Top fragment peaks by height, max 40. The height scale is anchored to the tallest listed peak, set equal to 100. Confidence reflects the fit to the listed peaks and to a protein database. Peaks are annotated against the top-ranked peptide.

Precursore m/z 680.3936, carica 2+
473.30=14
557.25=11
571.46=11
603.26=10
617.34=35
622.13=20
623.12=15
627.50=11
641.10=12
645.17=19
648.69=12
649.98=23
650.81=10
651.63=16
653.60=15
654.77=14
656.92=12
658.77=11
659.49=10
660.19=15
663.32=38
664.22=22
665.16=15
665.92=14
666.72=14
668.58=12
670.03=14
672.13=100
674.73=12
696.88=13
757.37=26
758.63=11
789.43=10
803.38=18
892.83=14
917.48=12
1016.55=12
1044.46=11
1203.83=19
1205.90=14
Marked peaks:
- y4, 557.25
- b3, 473.30
- b6, 803.38
Matches: {"(tmt)-SGVNSELVK(ac)R": "90%"}
PTMs: a TMT 6/10/11-plex tag on the N-terminus and acetylation on K9 | Backbone bonds with an ion: 2 of 9 | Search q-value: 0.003 | Species: Homo sapiens | Measured neutral mass: 1358.773 Da | Residues whose order the peaks leave open: S1-V3, N4-E6, L7-R10

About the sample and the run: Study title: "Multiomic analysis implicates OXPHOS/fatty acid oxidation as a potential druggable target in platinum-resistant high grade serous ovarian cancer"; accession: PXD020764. Sample: Homo sapiens. Sample conditions: material: cells; health: high grade serous ovarian cancer; extract: acetyl-lysine peptide enrichment (acetylome); multiplexed conditions: cell line pairs (platinum-sensitive and resistant), carboplatin 8 h, 24 h or vehicle, plus bridge channel. Digestion protease: trypsin. Peptides were fragmented with CID and the spectra were recorded on Orbitrap Fusion. Fragments were measured at unit resolution, so match them within 0.5 m/z.